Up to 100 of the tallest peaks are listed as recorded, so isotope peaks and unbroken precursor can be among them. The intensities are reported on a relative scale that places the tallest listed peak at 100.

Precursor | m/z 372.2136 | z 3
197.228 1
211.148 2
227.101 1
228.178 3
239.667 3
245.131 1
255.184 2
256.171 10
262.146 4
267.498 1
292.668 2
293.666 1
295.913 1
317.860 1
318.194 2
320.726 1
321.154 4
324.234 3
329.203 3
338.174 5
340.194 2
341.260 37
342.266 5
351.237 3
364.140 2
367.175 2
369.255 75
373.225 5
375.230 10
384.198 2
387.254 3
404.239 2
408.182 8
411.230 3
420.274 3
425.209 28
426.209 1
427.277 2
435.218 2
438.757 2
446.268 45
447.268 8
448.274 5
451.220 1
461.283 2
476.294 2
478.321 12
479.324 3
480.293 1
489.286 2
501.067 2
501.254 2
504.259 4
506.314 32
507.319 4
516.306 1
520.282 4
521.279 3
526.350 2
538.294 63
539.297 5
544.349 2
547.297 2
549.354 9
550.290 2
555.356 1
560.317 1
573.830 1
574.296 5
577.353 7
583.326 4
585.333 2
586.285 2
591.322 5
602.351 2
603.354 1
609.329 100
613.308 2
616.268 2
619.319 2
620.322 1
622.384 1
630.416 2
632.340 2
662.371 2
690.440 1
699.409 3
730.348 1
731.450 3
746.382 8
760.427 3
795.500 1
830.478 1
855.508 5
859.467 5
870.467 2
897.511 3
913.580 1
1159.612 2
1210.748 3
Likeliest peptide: RVLHAISRY (prob. 0.90)
Calculated monoisotopic mass: 1113.6407 Da | Precursor error: -19.5 ppm | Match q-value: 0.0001 | Protein's organism: Homo sapiens | Observed mass: 1113.619 Da | Residues the ladder does not order: R1-V2, R8-Y9
What each peak is: a2 (228.178) | b2 (256.171) | y2-NH3 (321.154) | y2 (338.174) | a3 (341.260) | a3 13C (342.266) | b3-H2O (351.237) | b3 (369.255) | y3-NH3 (408.182) | y3 (425.209) | y3 13C (426.209) | a4 (478.321) | a4 13C (479.324) | b4-NH3 (489.286) | b4 (506.314) | b4 13C (507.319) | y4-H2O (520.282) | y4-NH3 (521.279) | y4 (538.294) | y4 13C (539.297) | a5 (549.354) | b5-NH3 (560.317) | b5 (577.353) | y5-H2O (591.322) | y5 (609.329) | b6 (690.440) | y6 (746.382) | b7-NH3 (760.427) | y7 (859.467)

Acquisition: Biological source: Homo sapiens. Sample conditions: material: pleural effusion cells; clinical group: epithelioid malignant pleural mesothelioma; extract: HLA class I peptides (W6/32 immunoprecipitation). The peptides under study were measured in the absence of a protease digestion step. Source instrument: Bruker Daltonics timsTOF series.